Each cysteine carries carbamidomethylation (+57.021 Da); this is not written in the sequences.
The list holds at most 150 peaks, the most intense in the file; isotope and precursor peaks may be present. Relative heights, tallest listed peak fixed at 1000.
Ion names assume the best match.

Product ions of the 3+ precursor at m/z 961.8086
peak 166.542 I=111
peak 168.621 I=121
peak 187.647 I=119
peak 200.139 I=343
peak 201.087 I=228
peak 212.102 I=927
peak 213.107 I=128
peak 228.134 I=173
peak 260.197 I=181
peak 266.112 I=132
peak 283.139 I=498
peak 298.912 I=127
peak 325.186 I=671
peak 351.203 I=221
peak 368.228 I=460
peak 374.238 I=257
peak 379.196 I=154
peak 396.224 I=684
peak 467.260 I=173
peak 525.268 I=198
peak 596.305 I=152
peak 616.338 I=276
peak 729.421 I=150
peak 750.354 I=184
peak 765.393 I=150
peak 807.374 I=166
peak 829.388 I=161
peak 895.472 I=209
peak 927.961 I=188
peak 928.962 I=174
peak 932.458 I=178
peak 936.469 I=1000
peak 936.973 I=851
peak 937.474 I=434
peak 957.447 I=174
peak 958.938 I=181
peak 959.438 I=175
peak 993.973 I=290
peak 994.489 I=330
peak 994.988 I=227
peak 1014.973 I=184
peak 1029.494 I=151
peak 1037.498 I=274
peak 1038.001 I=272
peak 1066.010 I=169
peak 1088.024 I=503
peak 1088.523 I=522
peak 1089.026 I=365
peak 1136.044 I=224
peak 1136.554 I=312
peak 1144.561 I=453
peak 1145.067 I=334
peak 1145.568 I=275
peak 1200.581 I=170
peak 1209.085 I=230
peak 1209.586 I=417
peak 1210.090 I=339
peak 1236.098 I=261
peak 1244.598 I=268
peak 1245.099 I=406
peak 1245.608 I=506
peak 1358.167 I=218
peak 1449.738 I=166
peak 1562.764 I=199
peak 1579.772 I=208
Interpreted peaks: 260.20 = y2, 374.24 = y3, 616.34 = y6, 729.42 = y7, 1449.74 = y13, 936.47 = y17++, 993.97 = y18++, 1037.50 = y19++, 1088.02 = y20++, 1144.56 = y21++, 1209.09 = y22++, 1244.60 = y23++, 1358.17 = y25++, 283.14 = b3, 396.22 = b4, 467.26 = b5, 596.31 = b6, 927.96 = y17-NH3++, 1136.04 = y21-NH3++, 1200.58 = y22-NH3++, 1236.10 = y23-NH3++, 266.11 = b3-NH3, 379.20 = b4-NH3, 994.49 = b10-H2O, 368.23 = a4, 200.14 = int. NL-CO, 201.09 = int. AE, 212.10 = int. PN, 228.13 = int. NL, 325.19 = int. PNL, 525.27 = int. PNLAE, 213.11 = int. PN iso1, 936.97 = y17++ iso1, 937.47 = y17++ iso2, 1038.00 = y19++ iso1, 1088.52 = y20++ iso1, 1089.03 = y20++ iso2, 1136.55 = y21-NH3++ iso1, 1145.07 = y21++ iso1, 1145.57 = y21++ iso2, 1209.59 = y22++ iso1, 1210.09 = y22++ iso2, 1245.10 = y23++ iso1, 1245.61 = y23++ iso2
What it could be: {"APNLAELTSN[Deamidated]GVHEGTNRYEIGNANLK": "98%"}
Mods: deamidation on N10
Formula: C122H195N37O44
Share of listed intensity explained: 81%
Backbone bonds with an ion: 14 of 26
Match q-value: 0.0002
From protein: SusC-like TonB-dependent receptor (Fjoh_1314, A5FKB8)
Taxon: Flavobacterium johnsoniae
Order not fixed by the main ion series: A1-P2, G11-E14, G15-E20, G22-A24, L26-K27

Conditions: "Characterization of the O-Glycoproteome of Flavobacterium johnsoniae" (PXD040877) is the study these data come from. Biological source: Flavobacterium johnsoniae UW101. Sample conditions: strain: UW101; extract: SDS-PAGE gel bands, trypsin digest. Enzyme: trypsin. The instrument was Orbitrap Fusion Lumos.